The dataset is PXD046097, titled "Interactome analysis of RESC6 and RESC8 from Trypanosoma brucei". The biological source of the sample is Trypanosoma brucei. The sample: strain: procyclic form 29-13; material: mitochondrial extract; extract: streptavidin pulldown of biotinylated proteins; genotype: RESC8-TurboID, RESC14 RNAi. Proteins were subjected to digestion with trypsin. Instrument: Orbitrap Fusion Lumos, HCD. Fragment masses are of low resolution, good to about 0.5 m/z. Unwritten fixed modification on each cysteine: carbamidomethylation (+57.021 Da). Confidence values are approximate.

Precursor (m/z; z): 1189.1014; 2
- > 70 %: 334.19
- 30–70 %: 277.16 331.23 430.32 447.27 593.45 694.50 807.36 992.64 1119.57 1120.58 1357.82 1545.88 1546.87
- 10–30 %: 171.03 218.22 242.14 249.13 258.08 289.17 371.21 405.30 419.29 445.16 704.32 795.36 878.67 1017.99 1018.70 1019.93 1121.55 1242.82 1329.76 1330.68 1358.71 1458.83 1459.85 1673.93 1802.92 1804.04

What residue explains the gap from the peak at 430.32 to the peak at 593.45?
The two peaks differ by 163.13; this matches tyrosine (Y), residue mass 163.06.

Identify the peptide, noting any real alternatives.
AVYLQEQSTDSYNALTYVLAK
Probability correct: 0.99
Alternatives: none found

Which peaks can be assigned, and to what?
[(171.03, "b2+"), (218.22, "y2+"), (331.23, "y3+"), (334.19, "b3+"), (419.29, "a4+"), (430.32, "y4+"), (447.27, "b4+"), (593.45, "y5+"), (694.50, "y6+"), (704.32, "b6+"), (807.36, "y7+"), (878.67, "y8+"), (992.64, "y9+"), (1242.82, "y11+"), (1357.82, "y12+"), (1358.71, "y12+ M+1"), (1458.83, "y13+"), (1459.85, "y13+ M+1"), (1545.88, "y14+"), (1546.87, "y14+ M+1"), (1673.93, "y15+"), (1802.92, "y16+"), (1804.04, "y16+ M+1")]

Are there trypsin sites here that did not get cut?
No missed sites.

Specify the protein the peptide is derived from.
ABC transporter, putative (Tb09.160.4600, Q38EU8), residues 422 to 442.

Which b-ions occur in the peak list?
b2, b3, b4 and b6.